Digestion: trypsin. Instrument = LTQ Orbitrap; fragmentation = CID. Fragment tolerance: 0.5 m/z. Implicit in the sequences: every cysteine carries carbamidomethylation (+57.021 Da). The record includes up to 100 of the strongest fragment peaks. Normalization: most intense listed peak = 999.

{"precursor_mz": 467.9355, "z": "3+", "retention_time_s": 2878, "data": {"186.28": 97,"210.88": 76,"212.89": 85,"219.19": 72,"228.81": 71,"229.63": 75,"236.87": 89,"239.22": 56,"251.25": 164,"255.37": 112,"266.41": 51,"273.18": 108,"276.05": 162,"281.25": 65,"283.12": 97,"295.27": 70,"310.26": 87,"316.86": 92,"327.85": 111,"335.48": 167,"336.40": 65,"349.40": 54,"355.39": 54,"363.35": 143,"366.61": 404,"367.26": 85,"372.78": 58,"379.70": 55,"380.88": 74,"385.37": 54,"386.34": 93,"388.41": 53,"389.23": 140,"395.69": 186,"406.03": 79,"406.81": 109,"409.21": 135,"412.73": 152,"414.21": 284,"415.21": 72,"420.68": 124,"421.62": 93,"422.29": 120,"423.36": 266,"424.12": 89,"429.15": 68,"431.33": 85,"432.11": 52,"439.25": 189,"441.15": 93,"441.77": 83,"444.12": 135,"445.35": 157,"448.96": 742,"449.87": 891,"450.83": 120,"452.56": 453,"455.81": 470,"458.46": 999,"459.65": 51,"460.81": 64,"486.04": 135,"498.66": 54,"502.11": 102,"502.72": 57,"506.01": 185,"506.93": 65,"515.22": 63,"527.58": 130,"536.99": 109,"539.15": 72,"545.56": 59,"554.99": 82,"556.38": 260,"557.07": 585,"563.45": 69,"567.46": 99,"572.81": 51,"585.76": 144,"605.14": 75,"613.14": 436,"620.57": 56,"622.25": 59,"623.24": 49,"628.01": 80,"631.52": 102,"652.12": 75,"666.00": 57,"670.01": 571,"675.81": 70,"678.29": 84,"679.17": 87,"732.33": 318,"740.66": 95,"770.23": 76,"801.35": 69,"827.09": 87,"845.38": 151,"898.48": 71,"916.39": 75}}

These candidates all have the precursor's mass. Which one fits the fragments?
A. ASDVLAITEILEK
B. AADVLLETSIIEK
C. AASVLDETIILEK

Answer A: ASDVLAITEILEK.

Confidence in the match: 99%
Explained peaks: 276.05: y2 | 389.23: y3 | 502.11: y4 | 732.33: y6 | 366.61: y6^2 | 845.38: y7 | 423.36: y7^2 | 916.39: y8 | 458.46: y8^2 | 515.22: y9^2 | 622.25: y11^2 | 666.00: y12^2 | 486.04: b5 | 557.07: b6 | 386.34: b8^2